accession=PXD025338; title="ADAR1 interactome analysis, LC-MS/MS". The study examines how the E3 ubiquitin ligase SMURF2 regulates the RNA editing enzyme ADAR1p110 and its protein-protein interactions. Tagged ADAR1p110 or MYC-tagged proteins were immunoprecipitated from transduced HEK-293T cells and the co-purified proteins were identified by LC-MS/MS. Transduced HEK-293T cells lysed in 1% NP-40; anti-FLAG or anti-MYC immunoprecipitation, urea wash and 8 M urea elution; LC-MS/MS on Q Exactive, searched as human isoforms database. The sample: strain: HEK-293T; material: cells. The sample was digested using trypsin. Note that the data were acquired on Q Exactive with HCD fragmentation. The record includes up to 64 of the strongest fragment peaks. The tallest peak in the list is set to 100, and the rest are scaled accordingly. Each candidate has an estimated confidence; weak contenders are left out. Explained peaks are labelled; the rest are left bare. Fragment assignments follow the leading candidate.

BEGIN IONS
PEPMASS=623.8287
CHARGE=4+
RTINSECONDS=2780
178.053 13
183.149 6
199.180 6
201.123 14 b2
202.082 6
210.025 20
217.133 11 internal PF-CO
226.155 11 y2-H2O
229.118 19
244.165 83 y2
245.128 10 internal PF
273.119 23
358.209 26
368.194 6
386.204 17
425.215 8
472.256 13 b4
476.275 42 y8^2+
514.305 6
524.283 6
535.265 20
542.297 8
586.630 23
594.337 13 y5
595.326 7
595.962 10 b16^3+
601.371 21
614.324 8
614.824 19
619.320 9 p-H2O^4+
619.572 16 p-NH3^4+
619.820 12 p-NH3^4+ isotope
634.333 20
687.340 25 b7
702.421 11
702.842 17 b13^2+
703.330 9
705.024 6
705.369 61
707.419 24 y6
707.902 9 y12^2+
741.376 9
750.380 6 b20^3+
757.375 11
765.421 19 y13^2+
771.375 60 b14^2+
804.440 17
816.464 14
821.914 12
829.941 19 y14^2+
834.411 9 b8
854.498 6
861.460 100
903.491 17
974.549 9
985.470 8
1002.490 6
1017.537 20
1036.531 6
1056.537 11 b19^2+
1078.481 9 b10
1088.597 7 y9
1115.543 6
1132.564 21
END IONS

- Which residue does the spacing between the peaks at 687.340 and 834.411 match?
  The gap equals 147.071 and corresponds to phenylalanine (F), which has a residue mass of 147.068.

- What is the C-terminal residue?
  That is lysine (K).

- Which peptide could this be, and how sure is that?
  VTRDGSAFEDGLRHPFIVNHPK
How sure: 99%
Other possibilities: none close